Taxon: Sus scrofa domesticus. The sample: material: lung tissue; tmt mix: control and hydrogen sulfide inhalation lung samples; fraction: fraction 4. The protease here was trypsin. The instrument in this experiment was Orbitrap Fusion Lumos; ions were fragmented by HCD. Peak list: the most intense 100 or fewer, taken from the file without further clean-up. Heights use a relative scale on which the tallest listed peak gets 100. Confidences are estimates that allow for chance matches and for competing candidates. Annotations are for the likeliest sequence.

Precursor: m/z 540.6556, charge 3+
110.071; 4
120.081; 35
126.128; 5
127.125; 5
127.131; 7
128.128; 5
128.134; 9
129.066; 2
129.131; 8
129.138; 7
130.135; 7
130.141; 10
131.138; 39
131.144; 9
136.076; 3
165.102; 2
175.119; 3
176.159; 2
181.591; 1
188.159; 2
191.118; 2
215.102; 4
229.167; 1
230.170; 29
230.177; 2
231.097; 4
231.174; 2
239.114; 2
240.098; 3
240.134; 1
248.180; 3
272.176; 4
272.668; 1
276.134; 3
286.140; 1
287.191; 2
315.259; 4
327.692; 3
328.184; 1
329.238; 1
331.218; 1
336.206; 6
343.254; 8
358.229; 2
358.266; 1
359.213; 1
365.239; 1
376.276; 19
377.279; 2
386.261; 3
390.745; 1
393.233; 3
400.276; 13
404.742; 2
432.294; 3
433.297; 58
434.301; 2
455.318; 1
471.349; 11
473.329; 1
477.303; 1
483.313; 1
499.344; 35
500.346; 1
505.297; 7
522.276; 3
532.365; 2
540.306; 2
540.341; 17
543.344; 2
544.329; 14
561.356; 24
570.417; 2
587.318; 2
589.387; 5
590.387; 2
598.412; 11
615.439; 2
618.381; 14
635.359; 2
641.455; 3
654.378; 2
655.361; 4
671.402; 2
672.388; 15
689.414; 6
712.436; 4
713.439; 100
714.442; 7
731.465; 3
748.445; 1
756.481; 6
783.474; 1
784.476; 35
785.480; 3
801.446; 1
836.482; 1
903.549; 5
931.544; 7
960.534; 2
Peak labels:
mz,ion
713.439,b(5)
433.297,y(2)
131.138,reporter ion
784.476,b(6)
499.344,b(3)
120.081,immonium F
230.170,intact tag
561.356,y(3)
376.276,y(1)
672.388,y(4)-NH3
544.329,y(3)-NH3
400.276,b(2)
471.349,a(3)
598.412,b(4)
130.141,reporter ion
131.144,reporter ion
128.134,reporter ion
343.254,b(1)
129.131,reporter ion
130.135,reporter ion
129.138,reporter ion
127.131,reporter ion
931.544,b(7)
714.442,b(5) iso1
756.481,a(6)
689.414,y(4)
126.128,reporter ion
128.128,reporter ion
127.125,reporter ion
903.549,a(7)
215.102,int VD
315.259,a(1)
276.134,int FQ
785.480,b(6) iso1
570.417,a(4)
543.344,y(3)-H2O
377.279,y(1) iso1
231.174,intact tag iso1
434.301,y(2) iso1
671.402,y(4)-H2O
272.668,y(3)-NH3++
286.140,int VDA
500.346,b(3) iso1
358.266,y(1)-H2O
836.482,y(5)
Candidates, best first:
1. [TMT6plex]-LGVVDAFQQGK[TMT6plex] | near certain
Precursor error: +0.1 ppm | Neutral mass: 1618.945 Da